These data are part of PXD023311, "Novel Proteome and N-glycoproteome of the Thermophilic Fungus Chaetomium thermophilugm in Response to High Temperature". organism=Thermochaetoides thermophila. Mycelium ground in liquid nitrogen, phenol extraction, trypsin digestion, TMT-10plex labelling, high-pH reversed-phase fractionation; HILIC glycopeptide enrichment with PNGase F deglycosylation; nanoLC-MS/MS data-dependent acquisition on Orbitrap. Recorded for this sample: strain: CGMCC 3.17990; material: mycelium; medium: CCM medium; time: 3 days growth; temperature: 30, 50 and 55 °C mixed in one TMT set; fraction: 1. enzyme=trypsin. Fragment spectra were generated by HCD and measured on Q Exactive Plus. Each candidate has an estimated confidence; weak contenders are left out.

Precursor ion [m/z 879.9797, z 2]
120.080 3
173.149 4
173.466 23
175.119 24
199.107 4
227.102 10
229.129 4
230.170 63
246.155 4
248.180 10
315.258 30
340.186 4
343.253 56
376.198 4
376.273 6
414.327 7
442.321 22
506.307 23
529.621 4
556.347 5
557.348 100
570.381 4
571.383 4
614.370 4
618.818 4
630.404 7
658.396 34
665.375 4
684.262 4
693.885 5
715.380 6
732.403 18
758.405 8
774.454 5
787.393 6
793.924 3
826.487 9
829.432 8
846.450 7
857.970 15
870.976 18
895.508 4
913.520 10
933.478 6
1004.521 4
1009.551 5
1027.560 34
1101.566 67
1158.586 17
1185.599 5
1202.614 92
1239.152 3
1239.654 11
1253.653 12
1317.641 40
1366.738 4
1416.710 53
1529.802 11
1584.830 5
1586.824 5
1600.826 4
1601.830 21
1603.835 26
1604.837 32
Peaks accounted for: 175.119 is y1, 246.155 is y2, 506.307 is y4, 732.403 is y6, 846.450 is y7, 933.478 is y8, 1004.521 is y9, 1101.566 is y10, 1202.614 is y11, 1317.641 is y12, 1416.710 is y13, 343.253 is b1, 442.321 is b2, 557.348 is b3, 658.396 is b4, 826.487 is b6, 913.520 is b7, 1027.560 is b8, 1253.653 is b10, 1366.738 is b11, 1584.830 is b13, 229.129 is y2-17, 376.198 is y3-17, 715.380 is y6-17, 895.508 is b7-18, 1009.551 is b8-18, 315.258 is a1, 414.327 is a2, 630.404 is a4, 870.976 is prec-18(2+), 199.107 is int. TP, 227.102 is int. PE, 340.186 is int. PEL, 120.080 is immonium F, 230.170 is intact tag
Leading candidate: (tmt)-IVDTPASNPELFAR
Match confidence: 99%
Modified residues: a TMT 6/10/11-plex tag on the N-terminus
Formula: C76[13C]4H128N19[15N]O24
Theoretical neutral mass: 1757.9515 Da
Mass error: -3.8 ppm
Matched intensity: 75%
Cleavages seen: 12 of 13
Protein: Putative chromatin structure-remodeling complex protein (CTHT_0044130, G0S909)
Residues: 280-293
Organism: Chaetomium thermophilum
Measured neutral mass: 1757.945 Da